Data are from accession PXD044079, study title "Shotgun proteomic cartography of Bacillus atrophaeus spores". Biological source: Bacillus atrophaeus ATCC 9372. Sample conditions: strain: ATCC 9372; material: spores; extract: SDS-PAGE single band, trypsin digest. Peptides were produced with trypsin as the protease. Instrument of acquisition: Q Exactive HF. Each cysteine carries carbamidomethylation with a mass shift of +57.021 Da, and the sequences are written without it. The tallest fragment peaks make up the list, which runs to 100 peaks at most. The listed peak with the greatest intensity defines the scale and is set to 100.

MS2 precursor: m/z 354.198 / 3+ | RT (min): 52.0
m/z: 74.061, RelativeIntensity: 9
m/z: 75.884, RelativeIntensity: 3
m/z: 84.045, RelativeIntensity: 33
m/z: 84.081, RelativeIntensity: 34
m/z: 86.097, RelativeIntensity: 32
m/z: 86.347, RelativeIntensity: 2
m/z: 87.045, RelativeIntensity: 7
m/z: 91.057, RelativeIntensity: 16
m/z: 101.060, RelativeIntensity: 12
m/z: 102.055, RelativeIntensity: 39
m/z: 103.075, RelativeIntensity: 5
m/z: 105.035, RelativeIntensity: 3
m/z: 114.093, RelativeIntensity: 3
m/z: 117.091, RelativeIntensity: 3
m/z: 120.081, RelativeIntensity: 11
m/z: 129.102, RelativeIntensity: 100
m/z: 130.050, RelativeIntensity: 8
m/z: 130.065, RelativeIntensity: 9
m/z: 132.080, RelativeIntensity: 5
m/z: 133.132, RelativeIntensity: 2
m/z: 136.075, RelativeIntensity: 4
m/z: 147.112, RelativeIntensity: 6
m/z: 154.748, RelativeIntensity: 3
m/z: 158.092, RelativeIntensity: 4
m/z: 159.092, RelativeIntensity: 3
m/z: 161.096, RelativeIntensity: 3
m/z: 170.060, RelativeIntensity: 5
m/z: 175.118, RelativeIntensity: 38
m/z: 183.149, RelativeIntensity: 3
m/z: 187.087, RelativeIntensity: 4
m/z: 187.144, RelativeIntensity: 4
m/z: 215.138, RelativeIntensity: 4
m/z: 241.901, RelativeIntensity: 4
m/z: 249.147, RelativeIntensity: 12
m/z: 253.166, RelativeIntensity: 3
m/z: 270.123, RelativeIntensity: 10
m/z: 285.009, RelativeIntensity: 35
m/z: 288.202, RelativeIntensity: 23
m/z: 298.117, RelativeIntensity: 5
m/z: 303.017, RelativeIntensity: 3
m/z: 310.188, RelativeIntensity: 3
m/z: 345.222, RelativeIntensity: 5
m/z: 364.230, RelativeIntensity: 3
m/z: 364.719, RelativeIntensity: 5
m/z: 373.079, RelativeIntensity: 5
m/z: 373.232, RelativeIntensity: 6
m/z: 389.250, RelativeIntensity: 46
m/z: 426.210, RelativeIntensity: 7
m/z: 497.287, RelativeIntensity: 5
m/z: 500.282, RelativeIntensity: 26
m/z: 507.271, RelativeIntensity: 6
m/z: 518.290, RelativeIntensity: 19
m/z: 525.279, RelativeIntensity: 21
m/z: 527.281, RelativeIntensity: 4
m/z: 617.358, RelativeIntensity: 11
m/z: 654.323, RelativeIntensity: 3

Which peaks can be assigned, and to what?
  389.25 y3
  102.06 a1
  175.12 y1
  84.08 immonium K-NH3
  84.05 immonium E-H2O
  86.10 immonium L/I
  500.28 y4-H2O
  288.20 y2
  525.28 b4-H2O
  518.29 y4
  617.36 y5
  74.06 immonium T
  426.21 b3-H2O
  373.23 y6^2
  364.72 y6-NH3^2
  298.12 b2-H2O
  187.14 TI-CO internal
  215.14 TI internal
  158.09 y1-NH3
  654.32 b5-H2O
  159.09 immonium W
  364.23 y6-H2O^2

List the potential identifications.
- EWKVETIR [99%]

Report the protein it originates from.
Endoglucanase (BATR1942_02720, A0ABM5LUB2), residues 37 to 44.